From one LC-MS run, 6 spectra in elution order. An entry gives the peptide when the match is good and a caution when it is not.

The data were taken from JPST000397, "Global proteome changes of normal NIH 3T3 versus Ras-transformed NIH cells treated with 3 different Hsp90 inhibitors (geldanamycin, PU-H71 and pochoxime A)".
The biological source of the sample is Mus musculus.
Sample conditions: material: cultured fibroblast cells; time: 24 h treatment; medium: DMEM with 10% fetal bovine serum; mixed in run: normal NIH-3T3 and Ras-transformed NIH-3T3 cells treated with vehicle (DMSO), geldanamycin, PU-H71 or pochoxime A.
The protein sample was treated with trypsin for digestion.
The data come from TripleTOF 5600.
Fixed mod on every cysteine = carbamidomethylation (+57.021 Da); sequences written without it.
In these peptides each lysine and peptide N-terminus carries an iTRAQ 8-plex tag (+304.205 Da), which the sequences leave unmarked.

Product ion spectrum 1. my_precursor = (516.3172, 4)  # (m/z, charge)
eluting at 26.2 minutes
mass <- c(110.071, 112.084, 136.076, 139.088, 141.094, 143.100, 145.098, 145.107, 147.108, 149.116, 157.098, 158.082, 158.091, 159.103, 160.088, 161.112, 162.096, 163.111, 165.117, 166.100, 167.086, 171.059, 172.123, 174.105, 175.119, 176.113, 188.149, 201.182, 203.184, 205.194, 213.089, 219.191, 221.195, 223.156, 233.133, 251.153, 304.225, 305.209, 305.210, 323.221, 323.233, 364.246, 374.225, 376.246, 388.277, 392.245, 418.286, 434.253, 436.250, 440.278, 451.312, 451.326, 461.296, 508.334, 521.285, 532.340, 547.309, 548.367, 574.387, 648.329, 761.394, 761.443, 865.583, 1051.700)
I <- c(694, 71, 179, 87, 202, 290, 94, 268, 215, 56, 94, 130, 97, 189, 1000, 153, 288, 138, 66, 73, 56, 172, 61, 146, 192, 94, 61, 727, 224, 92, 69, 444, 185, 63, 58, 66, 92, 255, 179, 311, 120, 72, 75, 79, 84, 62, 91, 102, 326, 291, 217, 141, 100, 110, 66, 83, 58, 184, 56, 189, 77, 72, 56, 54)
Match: MPDLHLKAPK, probability 60%; anything else, probability 40%
Peak assignments: immonium H 110.07; whole tag 305.21; b1 436.25; y1 451.31; y2 548.37; y5-NH3++ 574.39; b3 648.33; y4 1051.70

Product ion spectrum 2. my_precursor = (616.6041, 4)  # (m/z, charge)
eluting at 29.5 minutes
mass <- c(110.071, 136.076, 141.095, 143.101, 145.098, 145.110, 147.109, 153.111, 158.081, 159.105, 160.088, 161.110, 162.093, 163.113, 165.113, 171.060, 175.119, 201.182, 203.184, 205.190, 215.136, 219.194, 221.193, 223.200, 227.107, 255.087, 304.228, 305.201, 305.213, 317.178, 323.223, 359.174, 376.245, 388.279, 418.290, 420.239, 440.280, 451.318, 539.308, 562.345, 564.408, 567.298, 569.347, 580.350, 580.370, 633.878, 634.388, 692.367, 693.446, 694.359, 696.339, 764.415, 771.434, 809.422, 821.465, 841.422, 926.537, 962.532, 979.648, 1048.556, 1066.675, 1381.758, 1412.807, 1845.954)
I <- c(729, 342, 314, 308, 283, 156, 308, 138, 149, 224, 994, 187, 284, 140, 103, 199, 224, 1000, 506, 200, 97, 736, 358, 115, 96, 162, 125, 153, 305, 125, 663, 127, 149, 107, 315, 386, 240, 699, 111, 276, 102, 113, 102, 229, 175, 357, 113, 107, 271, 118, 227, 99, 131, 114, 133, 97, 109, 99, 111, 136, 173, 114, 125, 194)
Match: LKESAEFQTQLEK, probability 85%; anything else, probability 15%
Mods: only the fixed ones | Chemical formula: C89[13C]21H183N26[15N]3O33 | Theoretical neutral mass: 2462.4149 Da | Precursor mass error: -11.2 ppm | Bond coverage: 8 of 12 | Protein's organism: Mus musculus
Peak assignments: whole tag 305.21; b1 418.29; y1 451.32; y2-H2O 562.35; y2 580.37; b6++ 633.88; y3 693.45; b8++ 771.43; b3 979.65; b4 1066.68

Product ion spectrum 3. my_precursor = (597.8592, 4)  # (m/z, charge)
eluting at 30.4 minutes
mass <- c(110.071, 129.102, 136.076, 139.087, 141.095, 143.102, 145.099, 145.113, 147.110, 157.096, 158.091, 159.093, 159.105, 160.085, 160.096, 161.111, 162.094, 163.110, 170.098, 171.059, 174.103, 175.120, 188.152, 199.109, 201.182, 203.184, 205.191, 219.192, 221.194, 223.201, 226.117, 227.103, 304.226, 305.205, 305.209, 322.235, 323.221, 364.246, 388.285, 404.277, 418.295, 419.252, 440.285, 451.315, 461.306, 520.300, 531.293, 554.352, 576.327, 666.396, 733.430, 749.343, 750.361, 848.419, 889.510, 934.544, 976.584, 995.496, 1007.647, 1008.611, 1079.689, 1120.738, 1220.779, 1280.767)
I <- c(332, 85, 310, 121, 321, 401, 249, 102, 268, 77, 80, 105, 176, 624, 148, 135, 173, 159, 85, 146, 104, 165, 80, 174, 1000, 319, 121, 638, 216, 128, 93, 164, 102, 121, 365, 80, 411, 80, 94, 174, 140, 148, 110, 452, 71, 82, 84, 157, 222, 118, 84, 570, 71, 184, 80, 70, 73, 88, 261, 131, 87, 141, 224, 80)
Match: VGDKVLLPEYGGTK, probability 90%
Mods: only the fixed ones | Chemical formula: C88[13C]21H182N25[15N]3O30 | Theoretical neutral mass: 2387.4192 Da | Precursor mass error: -4.8 ppm | Bond coverage: 8 of 13
Peak assignments: immonium Y 136.08; whole tag 305.21; b1 404.28; y1 451.32; b2 461.31; b5++ 554.35; b3 576.33; y4 666.40; b4 1008.61; b6 1220.78

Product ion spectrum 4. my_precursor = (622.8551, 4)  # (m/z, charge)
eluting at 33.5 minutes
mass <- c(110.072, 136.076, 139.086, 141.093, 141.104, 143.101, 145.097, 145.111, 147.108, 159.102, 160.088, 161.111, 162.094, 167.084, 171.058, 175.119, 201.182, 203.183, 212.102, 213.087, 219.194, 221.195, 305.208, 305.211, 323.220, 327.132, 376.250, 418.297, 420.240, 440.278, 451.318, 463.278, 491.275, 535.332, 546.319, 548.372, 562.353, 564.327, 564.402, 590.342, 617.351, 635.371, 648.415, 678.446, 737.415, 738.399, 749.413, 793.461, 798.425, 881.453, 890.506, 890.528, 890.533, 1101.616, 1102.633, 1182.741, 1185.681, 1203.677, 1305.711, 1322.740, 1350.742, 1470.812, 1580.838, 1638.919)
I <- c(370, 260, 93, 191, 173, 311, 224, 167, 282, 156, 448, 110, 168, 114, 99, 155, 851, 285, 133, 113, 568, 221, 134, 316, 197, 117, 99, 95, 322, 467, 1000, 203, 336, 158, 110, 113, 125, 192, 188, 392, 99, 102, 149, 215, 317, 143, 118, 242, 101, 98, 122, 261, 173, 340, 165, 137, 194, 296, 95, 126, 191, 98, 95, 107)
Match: DAVFIPAGWDNDKK, probability 75%; anything else, probability 25%
Peak assignments: whole tag 305.21; b1 420.24; y1 451.32; a2 463.28; b2 491.28; a3 562.35; b3 590.34; b4 737.42; y7 1470.81; y9 1638.92

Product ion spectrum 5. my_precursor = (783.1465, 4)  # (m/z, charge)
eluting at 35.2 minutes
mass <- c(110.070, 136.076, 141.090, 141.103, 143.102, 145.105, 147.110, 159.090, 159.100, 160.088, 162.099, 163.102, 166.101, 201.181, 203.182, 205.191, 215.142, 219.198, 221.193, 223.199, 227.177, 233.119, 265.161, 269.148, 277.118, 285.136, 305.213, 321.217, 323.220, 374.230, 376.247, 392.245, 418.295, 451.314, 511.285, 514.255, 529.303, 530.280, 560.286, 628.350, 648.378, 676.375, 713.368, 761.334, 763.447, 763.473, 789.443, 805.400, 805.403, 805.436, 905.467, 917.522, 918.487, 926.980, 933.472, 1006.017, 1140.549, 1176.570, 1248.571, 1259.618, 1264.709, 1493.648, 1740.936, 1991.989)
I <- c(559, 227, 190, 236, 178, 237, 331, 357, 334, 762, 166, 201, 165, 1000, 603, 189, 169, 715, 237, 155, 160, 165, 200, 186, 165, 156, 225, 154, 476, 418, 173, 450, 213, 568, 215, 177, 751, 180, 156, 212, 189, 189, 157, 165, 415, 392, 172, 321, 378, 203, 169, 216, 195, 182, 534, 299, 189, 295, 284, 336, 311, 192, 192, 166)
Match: SHFEQWGTLTDCVVMRDPNTK, probability 99%
Mods: only the fixed ones | Chemical formula: C122[13C]14H213N37[15N]2O41S2 | Theoretical neutral mass: 3128.5633 Da | Precursor mass error: -2.0 ppm | Bond coverage: 11 of 20 | Protein's organism: Mus musculus
Peak assignments: immonium H 110.07; immonium W 159.09; whole tag 305.21; b1 392.25; y1 451.31; b2-H2O 511.29; b2 529.30; b6++ 560.29; a3 648.38; b3 676.38; y4 763.47; b4 805.40; y13++ 926.98; b5 933.47; y15++ 1006.02; b7 1176.57; b8-H2O 1259.62; y8 1264.71

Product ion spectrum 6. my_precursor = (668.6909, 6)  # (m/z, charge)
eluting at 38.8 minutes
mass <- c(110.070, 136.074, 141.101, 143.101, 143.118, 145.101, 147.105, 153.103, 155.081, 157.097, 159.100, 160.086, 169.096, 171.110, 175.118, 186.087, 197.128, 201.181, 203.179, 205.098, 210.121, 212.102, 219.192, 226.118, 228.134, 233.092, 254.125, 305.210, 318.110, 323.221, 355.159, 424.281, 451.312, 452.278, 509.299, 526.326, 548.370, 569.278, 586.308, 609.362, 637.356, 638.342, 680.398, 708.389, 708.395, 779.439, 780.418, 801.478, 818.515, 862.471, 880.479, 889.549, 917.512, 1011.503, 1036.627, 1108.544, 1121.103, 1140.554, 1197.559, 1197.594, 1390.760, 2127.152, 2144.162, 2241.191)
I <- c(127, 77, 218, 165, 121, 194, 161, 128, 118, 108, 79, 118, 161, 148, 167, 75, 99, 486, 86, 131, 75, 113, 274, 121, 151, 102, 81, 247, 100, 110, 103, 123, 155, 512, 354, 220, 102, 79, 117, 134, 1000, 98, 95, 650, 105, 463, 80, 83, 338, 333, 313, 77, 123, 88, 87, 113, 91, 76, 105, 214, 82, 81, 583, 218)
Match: FGQAATMEGIGAIGGTPPAFNRPAPGAEFAPNKR, probability 90%
Mods: only the fixed ones | Chemical formula: C165[13C]14H280N50[15N]2O50S | Theoretical neutral mass: 4006.1097 Da | Precursor mass error: -2.0 ppm | Bond coverage: 15 of 33 | Protein's organism: Mus musculus
Peak assignments: int(PA-CO) 141.10; int(GI-CO) 143.12; int(PG) 155.08; int(PA) 169.10; int(GI) 171.11; y1 175.12; int(GQ) 186.09; int(TM-CO) 205.10; int(PN) 212.10; int(APG) 226.12; int(GIG) 228.13; int(TM) 233.09; whole tag 305.21; int(MEG) 318.11; int(PGAE) 355.16; a1 424.28; b1 452.28; b2 509.30; int(PAFNR) 586.31; a3 609.36; b3 637.36; a4 680.40; b4 708.40; b5 779.44; y4-NH3 801.48; y4 818.52; b6-H2O 862.47; b6 880.48; y5 889.55; y6 1036.63; y18++ 1121.10; b8 1140.55; b9 1197.59; y10 1390.76; y17-NH3 2127.15; y17 2144.16; y18 2241.19